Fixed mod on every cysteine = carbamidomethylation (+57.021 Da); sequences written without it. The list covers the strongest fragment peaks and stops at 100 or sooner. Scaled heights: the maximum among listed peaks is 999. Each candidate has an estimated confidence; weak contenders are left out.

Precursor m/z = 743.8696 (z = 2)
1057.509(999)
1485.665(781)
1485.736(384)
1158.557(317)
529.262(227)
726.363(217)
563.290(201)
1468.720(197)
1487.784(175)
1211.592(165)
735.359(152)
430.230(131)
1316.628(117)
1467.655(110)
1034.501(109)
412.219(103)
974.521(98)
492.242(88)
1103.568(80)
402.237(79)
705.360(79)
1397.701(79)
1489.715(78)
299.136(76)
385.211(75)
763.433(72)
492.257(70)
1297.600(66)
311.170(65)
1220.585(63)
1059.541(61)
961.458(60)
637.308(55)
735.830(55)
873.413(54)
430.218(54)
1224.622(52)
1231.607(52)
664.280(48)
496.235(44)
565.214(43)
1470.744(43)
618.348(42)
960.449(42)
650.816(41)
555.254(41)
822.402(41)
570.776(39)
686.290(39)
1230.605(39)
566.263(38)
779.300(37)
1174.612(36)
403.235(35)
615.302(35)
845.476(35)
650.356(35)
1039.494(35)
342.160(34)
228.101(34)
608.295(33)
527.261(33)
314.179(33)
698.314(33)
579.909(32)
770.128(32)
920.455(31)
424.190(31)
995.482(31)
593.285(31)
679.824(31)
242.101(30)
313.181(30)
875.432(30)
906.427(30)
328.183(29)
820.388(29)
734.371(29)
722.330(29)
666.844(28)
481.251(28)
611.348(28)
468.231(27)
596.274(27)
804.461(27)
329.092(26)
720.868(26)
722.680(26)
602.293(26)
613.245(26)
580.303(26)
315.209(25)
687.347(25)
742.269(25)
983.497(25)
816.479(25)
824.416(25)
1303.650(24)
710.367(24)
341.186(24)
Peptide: GISATPSFYAPYGR
How sure: almost certain
Error: -0.4 ppm
Intensity explained: 39%
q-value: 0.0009
Measured neutral mass: 1485.725 Da
Order not shown by the fragments: G1-I2, S7-F8, P11-R14
Identified fragments: 311.17 b4-H2O, 402.24 a5, 412.22 b5-H2O, 430.23 b5, 492.26 y4, 529.26 y9++, 563.29 y5, 566.26 int(PSFYA), 570.78 y10-H2O++, 615.30 y11++, 726.36 y6, 735.36 precursor-NH3++, 906.43 b9-H2O, 960.45 y8, 995.48 b10, 1039.49 y9-H2O, 1057.51 y9, 1158.56 y10, 1211.59 y11-H2O, 1316.63 y12
Apparently also in the isolation window: LAEAEEQVEAALSK (2+), giving 385.21 b4, 618.35 y6, 845.48 y8, 974.52 y9

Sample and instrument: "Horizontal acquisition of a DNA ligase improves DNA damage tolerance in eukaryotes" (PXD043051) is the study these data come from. Organism(s): Adineta vaga. The sample: material: whole animal soluble protein extract. Enzyme used for proteolysis: trypsin. Analysis was carried out on timsTOF Pro.